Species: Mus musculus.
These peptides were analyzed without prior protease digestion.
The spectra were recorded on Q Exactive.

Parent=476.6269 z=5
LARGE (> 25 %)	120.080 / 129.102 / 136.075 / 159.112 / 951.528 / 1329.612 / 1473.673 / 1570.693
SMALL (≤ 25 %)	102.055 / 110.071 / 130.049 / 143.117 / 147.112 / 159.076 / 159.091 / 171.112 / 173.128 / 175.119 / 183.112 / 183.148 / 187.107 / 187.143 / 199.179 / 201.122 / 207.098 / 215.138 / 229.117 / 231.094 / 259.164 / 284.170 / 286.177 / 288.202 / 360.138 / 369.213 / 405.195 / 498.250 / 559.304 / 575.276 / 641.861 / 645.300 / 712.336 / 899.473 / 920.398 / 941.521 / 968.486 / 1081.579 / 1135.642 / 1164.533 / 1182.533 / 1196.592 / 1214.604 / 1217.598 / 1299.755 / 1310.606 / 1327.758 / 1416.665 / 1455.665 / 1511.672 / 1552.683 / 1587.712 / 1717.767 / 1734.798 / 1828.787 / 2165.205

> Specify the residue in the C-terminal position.
Residue: lysine (K).

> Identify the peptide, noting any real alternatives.
SVVTEEFNGSDWERAMKEHK
Est. probability: 99%
Runners-up: nothing close

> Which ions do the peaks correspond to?
147.112 (y1) | 284.170 (y2) | 899.473 (y7) | 1214.604 (y9) | 1329.612 (y10) | 1416.665 (y11) | 1473.673 (y12) | 1587.712 (y13) | 1734.798 (y14) | 187.107 (b2) | 286.177 (b3) | 645.300 (b6) | 129.102 (y1-H2O) | 1196.592 (y9-H2O) | 1455.665 (y12-H2O) | 1570.693 (y13-NH3) | 1717.767 (y14-NH3) | 369.213 (b4-H2O) | 498.250 (b5-H2O) | 159.112 (a2) | 173.128 (VT-CO internal) | 183.112 (VT-H2O internal) | 201.122 (VT internal) | 231.094 (TE internal) | 360.138 (TEE internal) | 102.055 (immonium E) | 110.071 (immonium H) | 120.080 (immonium F) | 159.091 (immonium W)

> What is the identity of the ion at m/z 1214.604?
Identity of m/z 1214.604: y9 - the last 9 residues (WERAMKEHK), charge 1+.

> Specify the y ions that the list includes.
y1, y2, y7, y9, y10, y11, y12, y13 and y14.

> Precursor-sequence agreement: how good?
m/z (calc) = 476.6265; error = +0.8 ppm.